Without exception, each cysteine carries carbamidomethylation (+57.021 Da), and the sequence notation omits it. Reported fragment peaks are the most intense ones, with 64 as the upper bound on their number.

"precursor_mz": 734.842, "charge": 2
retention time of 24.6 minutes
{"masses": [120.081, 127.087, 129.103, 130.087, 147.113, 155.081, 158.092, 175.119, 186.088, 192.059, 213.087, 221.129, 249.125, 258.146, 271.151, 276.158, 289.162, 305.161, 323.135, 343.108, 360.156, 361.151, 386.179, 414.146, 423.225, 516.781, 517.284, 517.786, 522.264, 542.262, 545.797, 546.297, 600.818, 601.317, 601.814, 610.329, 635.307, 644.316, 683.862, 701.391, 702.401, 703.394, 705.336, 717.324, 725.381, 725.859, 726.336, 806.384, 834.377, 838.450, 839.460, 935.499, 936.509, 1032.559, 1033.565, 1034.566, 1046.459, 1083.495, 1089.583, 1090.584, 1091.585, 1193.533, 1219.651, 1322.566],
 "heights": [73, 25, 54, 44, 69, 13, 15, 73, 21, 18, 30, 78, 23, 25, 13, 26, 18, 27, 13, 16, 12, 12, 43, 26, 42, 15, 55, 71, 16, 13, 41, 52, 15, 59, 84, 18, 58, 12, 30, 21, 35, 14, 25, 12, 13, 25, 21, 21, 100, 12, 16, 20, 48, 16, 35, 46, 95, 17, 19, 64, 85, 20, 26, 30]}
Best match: NRDGVYEPDFEK
Probability: 99%
Bonds covered: 8 of 11 | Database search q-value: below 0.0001 | Measured neutral mass: 1467.669 Da | Order not fixed by the main ion series: N1-R2, G4-V5, P8-D9
What each peak is:
ion	m/z
Imm-F	120.081
y1-H2O	129.103
y1-NH3	130.087
y1	147.113
y2-H2O	258.146
b2	271.151
y2	276.158
internal-PDF	360.156
b3	386.179
y3	423.225
b5	542.262
y5	635.307
b6	705.336
precursor-NH3 2+	726.336
a7	806.384
b7	834.377
b9	1046.459
y9	1083.495
b10	1193.533
b11	1322.566
Probable second peptide in the scan: TFQGPPHGIQVER, 2+, precursor 733.38. Ions: y1 175.119, b2 249.125, y6 701.391, y7 838.450, y9 1032.559, y10 1089.583

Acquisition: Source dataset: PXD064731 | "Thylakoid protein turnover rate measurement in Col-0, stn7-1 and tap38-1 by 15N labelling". Sample origin: Arabidopsis thaliana. Conditions of this sample: strain: Col-0; genotype: wild type; treatment: 15N metabolic labelling. Proteolysis: trypsin. The measurements used Orbitrap Exploris 240 as the mass spectrometer and HCD for fragmentation.